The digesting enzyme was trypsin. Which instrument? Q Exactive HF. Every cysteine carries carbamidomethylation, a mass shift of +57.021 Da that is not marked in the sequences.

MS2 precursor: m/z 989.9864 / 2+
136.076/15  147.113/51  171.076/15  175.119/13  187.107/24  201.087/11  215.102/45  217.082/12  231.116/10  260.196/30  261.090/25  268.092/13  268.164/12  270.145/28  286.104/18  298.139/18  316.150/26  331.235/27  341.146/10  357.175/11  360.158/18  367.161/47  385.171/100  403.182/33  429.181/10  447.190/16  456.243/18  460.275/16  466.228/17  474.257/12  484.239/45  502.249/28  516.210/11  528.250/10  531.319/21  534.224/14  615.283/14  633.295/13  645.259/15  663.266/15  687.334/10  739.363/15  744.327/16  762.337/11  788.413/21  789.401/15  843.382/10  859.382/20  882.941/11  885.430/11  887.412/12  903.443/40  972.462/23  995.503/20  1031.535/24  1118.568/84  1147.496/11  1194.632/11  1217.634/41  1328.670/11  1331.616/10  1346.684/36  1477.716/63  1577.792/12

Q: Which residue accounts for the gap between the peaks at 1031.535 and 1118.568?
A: Measured gap 87.033 versus residue mass 87.032: a match to serine (S).

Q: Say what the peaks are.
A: 147.11 [y_1] | 260.20 [y_2] | 331.24 [y_3] | 460.28 [y_4] | 531.32 [y_5] | 788.41 [y_7] | 903.44 [y_8] | 1031.54 [y_9] | 1118.57 [y_10] | 1217.63 [y_11] | 1346.68 [y_12] | 1477.72 [y_13] | 739.36 [y_13^2+] | 882.94 [y_16^2+] | 215.10 [b_2] | 316.15 [b_3] | 403.18 [b_4] | 502.25 [b_5] | 633.30 [b_6] | 762.34 [b_7] | 885.43 [y_8-H2O] | 1328.67 [y_12-H2O] | 298.14 [b_3-H2O] | 385.17 [b_4-H2O] | 484.24 [b_5-H2O] | 615.28 [b_6-H2O] | 744.33 [b_7-H2O] | 843.38 [b_8-H2O] | 187.11 [a_2] | 474.26 [a_5] | 201.09 [internal AE] | 217.08 [internal DT] | 231.12 [internal VM] | 261.09 [internal ME] | 360.16 [internal VME] | 447.19 [internal SVME]

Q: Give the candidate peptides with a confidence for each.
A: VDTSVMEVSKDEQAEAIK (confidence 99%)